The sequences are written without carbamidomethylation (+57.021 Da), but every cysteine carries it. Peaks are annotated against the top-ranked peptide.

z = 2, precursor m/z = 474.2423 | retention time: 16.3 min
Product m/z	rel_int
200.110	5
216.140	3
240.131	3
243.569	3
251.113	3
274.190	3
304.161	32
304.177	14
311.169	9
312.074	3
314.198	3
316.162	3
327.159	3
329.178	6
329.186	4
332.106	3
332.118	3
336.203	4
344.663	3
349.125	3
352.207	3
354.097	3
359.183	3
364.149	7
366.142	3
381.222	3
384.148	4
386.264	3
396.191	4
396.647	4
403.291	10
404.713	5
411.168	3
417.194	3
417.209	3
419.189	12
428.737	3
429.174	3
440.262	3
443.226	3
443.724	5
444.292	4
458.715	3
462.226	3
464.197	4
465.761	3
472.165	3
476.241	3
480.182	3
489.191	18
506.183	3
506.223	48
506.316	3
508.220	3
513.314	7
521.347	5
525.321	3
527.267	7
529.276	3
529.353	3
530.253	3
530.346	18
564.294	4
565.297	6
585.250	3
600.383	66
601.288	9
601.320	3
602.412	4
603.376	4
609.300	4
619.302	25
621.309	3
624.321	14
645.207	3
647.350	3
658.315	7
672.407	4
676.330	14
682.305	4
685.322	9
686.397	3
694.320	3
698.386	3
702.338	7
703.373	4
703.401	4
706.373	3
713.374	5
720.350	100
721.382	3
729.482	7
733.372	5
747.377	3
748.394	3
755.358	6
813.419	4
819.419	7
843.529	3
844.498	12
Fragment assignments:
y2 304.161
y3 419.189
y4 506.223
y5 619.302
y6 720.350
y7 819.419
b3 329.186
y4-NH3 489.191
y5-H2O 601.288
y6-H2O 702.338
b3-H2O 311.169
b7-H2O 755.358
int SDE 332.106
int TISD 417.194
Ranking:
1. QVTISDER (0.99)
Precursor error: -2.0 ppm
Matched intensity: 39%
Bonds covered: 6 of 7
Protein match: L-cystine-binding protein TcyJ (tcyJ, P0AEM9)
Location: 107-114
Observed mass: 946.470 Da
Residues whose order the peaks leave open: E7-R8

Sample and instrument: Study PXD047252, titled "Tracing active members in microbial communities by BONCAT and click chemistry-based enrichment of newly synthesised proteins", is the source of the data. The study covers Saccharomyces cerevisiae and Escherichia coli str. K-12 substr. W3110. Recorded for this sample: extract: newly synthesised protein eluate (amino acid-blocked streptavidin beads). The proteins had been digested by trypsin. Acquisition was done on Bruker Daltonics timsTOF series.